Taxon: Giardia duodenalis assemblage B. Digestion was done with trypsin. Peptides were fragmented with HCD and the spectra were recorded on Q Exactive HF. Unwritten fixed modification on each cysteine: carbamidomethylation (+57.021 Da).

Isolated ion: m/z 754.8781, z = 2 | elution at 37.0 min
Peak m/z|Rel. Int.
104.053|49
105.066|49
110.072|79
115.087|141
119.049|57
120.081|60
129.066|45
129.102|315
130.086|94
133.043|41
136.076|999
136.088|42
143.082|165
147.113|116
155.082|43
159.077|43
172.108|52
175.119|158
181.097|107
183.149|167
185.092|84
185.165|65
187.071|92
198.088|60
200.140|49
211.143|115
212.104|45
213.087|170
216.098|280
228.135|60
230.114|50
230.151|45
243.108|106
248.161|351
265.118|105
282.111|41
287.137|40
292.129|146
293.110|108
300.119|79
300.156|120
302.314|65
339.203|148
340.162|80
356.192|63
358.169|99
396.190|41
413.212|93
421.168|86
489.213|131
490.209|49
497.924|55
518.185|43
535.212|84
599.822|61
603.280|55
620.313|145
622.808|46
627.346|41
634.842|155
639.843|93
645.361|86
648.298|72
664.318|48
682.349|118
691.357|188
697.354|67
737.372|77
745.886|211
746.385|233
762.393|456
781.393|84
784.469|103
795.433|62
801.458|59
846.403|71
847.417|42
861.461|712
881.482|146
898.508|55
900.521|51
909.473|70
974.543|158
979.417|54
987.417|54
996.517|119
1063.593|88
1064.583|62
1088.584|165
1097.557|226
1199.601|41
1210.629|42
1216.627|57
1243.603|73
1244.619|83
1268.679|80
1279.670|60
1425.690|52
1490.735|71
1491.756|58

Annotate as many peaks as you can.
y1+ at 175.119, y5+ at 620.313, y6+ at 691.357, y7+ at 762.393, y8+ at 861.461, y9+ at 974.543, y10+ at 1088.584, y11+ at 1216.627, b2+ at 293.110, b3+ at 421.168, b4+ at 535.212, b5+ at 648.298, y5-NH3+ at 603.280, y11-NH3+ at 1199.601, y11-H2O++ at 599.822, b4-NH3+ at 518.185, a2+ at 265.118, AAS-H2O internal at 212.104, AAS internal at 230.114, QNI internal at 356.192, immonium M at 104.053, immonium Y at 136.076

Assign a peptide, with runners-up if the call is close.
YEQNIVAASNMLR, 0.99

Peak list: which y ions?
y1, y5, y6, y7, y8, y9, y10 and y11.